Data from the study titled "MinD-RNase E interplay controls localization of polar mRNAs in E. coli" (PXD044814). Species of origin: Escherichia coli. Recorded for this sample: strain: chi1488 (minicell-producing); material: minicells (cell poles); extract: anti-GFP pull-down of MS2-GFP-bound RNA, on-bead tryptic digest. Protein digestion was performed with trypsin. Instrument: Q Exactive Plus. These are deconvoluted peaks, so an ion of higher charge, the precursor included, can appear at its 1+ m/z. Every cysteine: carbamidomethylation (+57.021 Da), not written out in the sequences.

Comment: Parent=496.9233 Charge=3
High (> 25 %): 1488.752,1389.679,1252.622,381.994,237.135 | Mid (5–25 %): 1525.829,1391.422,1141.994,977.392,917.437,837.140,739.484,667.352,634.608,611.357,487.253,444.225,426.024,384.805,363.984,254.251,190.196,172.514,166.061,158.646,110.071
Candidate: VHVHVEEGSPKDR
Estimated probability: 90%
Modifications: none; Formula: C63H101N21O21; Monoisotopic mass: 1487.7481 Da; Intensity explained: 56%; Bonds covered: 4 of 12; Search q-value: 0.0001; Residues the ladder does not order: V3-V5, E6-G8, S9-R13
Explained peaks:
m/z 917.437: y8
m/z 1252.622: y11
m/z 1389.679: y12
m/z 237.135: b2
m/z 444.225: b8++
m/z 1488.752: parent
m/z 110.071: imm(H)